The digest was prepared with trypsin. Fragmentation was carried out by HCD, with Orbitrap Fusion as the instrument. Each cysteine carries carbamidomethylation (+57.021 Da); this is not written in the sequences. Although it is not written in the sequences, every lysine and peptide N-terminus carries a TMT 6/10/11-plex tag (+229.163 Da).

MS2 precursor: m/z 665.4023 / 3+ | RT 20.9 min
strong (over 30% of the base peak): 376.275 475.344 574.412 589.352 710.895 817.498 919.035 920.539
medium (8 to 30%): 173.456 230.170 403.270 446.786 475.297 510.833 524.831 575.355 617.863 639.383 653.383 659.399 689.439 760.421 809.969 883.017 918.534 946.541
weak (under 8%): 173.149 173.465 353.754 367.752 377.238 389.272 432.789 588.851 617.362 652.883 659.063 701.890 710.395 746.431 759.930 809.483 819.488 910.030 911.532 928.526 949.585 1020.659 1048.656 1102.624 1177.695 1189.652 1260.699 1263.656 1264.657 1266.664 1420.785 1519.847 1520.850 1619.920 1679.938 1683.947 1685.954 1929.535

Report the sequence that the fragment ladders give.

The 3+ precursor ion, m/z 665.4023, has neutral mass 1993.185 Da.

y fragments, read from the C-terminus, starting with one water and one proton (19.018):
y1 376.275: +357.257 = K(+229.16)
y2 475.344: +99.069 = V
y3 574.412: +99.068 = V
y4 689.439: +115.027 = D
y 817.498: +128.059 = a gap (could be Q, or A + G, in either order)
y 946.541: +129.043 = E
y 1102.624: +156.083 = a gap (could be R, or G + V, in either order)
y 1189.652: +87.028 = S
y 1260.699: +71.047 = A
Mass difference, last y ion to MH+: 733.49 = a gap (could be F + K(+229.16), after taking off the terminal +229.16, in either order)

From a start of one proton (1.007), the b ions read from the N-terminal end:
b1 377.238: +376.231 = F with the terminal +229.16
b 949.585: +572.347 = a gap, left open
b 1048.656: +99.071 = V
b 1177.695: +129.039 = E
b 1420.785: +243.090 = a gap (could be D + Q, or E + N, or G + W, in either order)
b 1519.847: +99.062 = V
Last b ion to MH+ minus water: 456.33 = a gap (could be K(+229.16) + V, in either order)

From b 377.238, y 1260.699 and the neutral mass: 357.26 = K(+229.16)
From b 949.585, y 1102.624 and the neutral mass: 57.01 = G

Result: FKASGVE<128.059>DVVK, incomplete where a mass is shown.

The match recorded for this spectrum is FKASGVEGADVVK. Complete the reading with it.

Gap 128.059 -> GA (128.059)
The whole peptide comes to 1993.182 Da, against 1993.185 measured.

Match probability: 99%
What each peak is:
376.28 y1 +K
475.34 y2 +V
574.41 y3 +V
689.44 y4 +D
817.50 y6 +GA
946.54 y7 +E
1102.62 y9 +GV
1189.65 y10 +S
1260.70 y11 +A
809.48 y12++ +K
377.24 b1 +F
367.75 b2++ +K
403.27 b3++ +A
446.79 b4++ +S
949.59 b5 +G
475.30 b5++
1048.66 b6 +V
524.83 b6++
1177.70 b7 +E
589.35 b7++
617.86 b8++ +G
653.38 b9++ +A
1420.79 b10 +D
710.90 b10++
1519.85 b11 +V
809.97 b12++ +V
928.53 y7-H2O
701.89 b10-H2O++
1020.66 a6
659.40 precursor-H2O+++
230.17 tag ion
1520.85 b11 iso1